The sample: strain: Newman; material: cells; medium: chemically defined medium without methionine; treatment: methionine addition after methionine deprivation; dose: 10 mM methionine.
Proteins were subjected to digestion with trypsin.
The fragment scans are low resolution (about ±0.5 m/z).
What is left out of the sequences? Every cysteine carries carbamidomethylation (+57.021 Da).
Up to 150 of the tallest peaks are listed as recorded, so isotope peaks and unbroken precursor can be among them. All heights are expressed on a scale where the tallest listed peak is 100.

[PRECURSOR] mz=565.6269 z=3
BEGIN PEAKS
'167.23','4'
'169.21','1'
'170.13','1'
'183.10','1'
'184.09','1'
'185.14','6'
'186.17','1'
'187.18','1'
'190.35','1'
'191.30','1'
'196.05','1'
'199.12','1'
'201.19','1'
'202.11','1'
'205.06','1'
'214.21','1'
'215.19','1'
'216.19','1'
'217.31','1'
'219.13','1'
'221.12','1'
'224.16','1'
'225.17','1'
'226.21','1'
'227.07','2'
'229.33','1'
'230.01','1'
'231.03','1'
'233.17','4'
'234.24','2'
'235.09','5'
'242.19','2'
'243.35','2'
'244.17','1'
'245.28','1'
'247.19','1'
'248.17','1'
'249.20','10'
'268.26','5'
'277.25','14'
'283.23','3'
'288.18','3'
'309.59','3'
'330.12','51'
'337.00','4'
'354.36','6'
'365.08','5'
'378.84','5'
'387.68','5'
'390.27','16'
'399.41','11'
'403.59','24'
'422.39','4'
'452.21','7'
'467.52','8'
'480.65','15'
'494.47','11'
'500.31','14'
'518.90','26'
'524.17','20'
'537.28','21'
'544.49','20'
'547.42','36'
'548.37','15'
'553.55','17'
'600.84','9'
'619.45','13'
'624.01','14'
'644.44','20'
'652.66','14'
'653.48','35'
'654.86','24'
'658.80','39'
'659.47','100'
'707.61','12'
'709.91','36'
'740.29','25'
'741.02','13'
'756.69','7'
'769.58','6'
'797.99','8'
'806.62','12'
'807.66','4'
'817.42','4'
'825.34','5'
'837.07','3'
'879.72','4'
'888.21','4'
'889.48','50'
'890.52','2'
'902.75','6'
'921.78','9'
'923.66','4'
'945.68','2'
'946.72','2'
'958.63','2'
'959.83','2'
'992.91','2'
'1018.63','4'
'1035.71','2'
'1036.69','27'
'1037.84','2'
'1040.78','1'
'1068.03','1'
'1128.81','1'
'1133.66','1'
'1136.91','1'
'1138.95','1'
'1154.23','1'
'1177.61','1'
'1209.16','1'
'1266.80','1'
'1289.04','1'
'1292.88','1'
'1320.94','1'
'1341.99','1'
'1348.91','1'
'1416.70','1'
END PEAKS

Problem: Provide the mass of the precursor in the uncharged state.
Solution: It is 1693.859 Da, since (m/z − 1.00728) × 3 gives that value.

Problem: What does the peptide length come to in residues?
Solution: Length: 14 residues.

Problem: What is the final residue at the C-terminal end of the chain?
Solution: It is arginine (R).

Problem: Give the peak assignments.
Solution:
  659.47 y5
  330.12 y5++
  889.48 b8
  547.42 y9++
  709.91 y12++
  653.48 y11++
  1036.69 b9
  518.90 b9++
  644.44 y11-H2O++
  390.27 b3
  277.25 b2
  806.62 y6
  399.41 y3
  249.20 a2
  185.14 y1
  378.84 b7-H2O++
  387.68 b7++
  807.66 y6 isotope
  1018.63 b9-H2O
  167.23 y1-H2O
  890.52 b8 isotope
  1037.84 b9 isotope

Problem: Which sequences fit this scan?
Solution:
* YIIPDTADFPYTIR[Label:13C(6)15N(4)], 0.99

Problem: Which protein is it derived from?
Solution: Polyribonucleotide nucleotidyltransferase (pnp, A6QGH3), residues 417 to 430.